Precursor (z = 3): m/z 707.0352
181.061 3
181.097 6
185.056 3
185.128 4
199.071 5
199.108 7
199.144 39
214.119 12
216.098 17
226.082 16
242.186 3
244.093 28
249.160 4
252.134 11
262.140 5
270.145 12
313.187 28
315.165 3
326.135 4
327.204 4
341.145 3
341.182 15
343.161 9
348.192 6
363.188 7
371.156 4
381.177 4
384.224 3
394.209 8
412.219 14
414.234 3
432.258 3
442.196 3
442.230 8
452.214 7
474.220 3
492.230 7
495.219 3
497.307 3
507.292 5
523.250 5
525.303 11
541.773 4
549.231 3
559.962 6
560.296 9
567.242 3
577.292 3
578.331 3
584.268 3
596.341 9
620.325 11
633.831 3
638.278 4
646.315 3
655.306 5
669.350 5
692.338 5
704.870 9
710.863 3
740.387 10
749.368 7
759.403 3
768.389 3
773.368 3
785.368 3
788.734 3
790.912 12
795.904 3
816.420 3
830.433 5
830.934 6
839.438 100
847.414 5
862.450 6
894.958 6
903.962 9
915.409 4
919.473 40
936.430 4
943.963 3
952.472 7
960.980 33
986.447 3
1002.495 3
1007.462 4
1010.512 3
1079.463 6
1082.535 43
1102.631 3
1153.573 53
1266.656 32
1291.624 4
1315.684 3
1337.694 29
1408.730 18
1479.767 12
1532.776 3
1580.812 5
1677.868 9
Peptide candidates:
- VVNEPTAAALAYGLEKETDK | near certain
Modifications: none
Theoretical neutral mass: 2118.0845 Da
Mass error: -0.3 ppm
Explained intensity: 80%
Backbone bonds with an ion: 18 of 19
Protein's organism: Chaetomium thermophilum
Neutral mass: 2118.084 Da
Identified fragments:
y2	262.140
y3	363.188
y4	492.230
y5	620.325
y6	749.368
y7	862.450
y8	919.473
y9	1082.535
y9²⁺	541.773
y10	1153.573
y10²⁺	577.292
y11	1266.656
y11²⁺	633.831
y12	1337.694
y12²⁺	669.350
y13	1408.730
y13²⁺	704.870
y14	1479.767
y14²⁺	740.387
y15	1580.812
y15²⁺	790.912
y16	1677.868
y16²⁺	839.438
y17²⁺	903.962
y18²⁺	960.980
y19²⁺	1010.512
b2	199.144
b3	313.187
b4	442.230
y4-H2O	474.220
y16-H2O²⁺	830.433
y17-H2O²⁺	894.958
y18-NH3²⁺	952.472
a4	414.234
int(PT-H2O)	181.097
int(AL)	185.128
int(PT)	199.108
int(VN)	214.119
int(NE-CO)	216.098
int(NE-H2O)	226.082
int(NE)	244.093
int(PTA-H2O)	252.134
int(PTA)	270.145
int(TAAA)	315.165
int(AAAL)	327.204
int(NEP)	341.145
int(PTAA)	341.182
int(VNE)	343.161
int(LAY)	348.192
int(PTAAA)	412.219
int(NEPT)	442.196
int(PTAAAL)	525.303
y16-H2O²⁺ iso1	830.934

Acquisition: The sample was obtained from Thermochaetoides thermophila. Sample details: material: purified mitochondrial complex I. Cleaved with trypsin. MS2 spectra: HCD, acquired on Orbitrap Fusion Lumos.